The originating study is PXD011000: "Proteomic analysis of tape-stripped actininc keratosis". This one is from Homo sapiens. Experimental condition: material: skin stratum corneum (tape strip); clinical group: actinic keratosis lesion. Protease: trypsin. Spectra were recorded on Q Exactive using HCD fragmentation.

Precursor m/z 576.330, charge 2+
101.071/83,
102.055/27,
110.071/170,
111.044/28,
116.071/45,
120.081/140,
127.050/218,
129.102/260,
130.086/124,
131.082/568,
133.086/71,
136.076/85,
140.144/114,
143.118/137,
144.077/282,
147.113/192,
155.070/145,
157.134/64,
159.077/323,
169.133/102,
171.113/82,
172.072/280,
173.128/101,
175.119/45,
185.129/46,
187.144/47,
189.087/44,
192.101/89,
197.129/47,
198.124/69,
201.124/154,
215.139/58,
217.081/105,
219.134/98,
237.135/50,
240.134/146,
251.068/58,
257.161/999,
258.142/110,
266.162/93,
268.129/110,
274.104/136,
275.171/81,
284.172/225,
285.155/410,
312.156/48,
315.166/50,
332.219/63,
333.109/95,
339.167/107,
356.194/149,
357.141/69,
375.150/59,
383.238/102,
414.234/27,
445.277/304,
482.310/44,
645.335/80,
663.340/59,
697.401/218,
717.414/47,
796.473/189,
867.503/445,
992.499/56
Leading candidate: [Carbamidomethyl]-NLAVSQVVHK
Estimated confidence: likely
Next best: none
Explained peaks: 147.113: y1, 284.172: y2, 383.238: y3, 482.310: y4, 697.401: y6, 796.473: y7, 867.503: y8, 172.072: b1, 285.155: b2, 356.194: b3, 129.102: y1-H2O, 130.086: y1-NH3, 266.162: y2-H2O, 268.129: b2-NH3, 339.167: b3-NH3, 144.077: a1, 257.161: a2, 143.118: internal AV-CO, 157.134: internal LA-CO, 171.113: internal AV, 185.129: internal LA, 237.135: internal VH, 315.166: internal VSQ, 414.234: internal VSQV, 101.071: Q immonium, 110.071: H immonium